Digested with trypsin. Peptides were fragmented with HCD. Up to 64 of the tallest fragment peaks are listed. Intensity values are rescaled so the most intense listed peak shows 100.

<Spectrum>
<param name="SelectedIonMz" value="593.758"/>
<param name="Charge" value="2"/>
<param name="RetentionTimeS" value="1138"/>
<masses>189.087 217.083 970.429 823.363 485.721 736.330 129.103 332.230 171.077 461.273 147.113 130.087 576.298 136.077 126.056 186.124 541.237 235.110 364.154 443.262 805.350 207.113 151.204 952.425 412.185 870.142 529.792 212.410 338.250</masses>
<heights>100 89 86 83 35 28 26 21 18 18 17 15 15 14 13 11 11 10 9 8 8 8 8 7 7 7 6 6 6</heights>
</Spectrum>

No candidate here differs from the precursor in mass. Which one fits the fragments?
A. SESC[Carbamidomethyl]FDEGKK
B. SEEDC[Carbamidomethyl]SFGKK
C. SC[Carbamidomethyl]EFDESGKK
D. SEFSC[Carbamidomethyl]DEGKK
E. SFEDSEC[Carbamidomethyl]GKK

SEFSC[Carbamidomethyl]DEGKK, listed as D. b and y ion matches: 7 for A, 5 for B, 2 for C, 11 for D and 6 for E.

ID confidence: 99%
Assignments: {"129.103": "y1-H2O+", "130.087": "y1-NH3+", "147.113": "y1+", "186.124": "int. GK", "189.087": "a2+", "207.113": "int. FS-CO", "217.083": "b2+", "235.110": "int. FS", "332.230": "y3+", "364.154": "b3+", "412.185": "y7++", "443.262": "y4-H2O+", "461.273": "y4+", "485.721": "y8++", "541.237": "y9-H2O++", "576.298": "y5+", "736.330": "y6+", "805.350": "y7-H2O+", "823.363": "y7+", "952.425": "y8-H2O+", "970.429": "y8+"}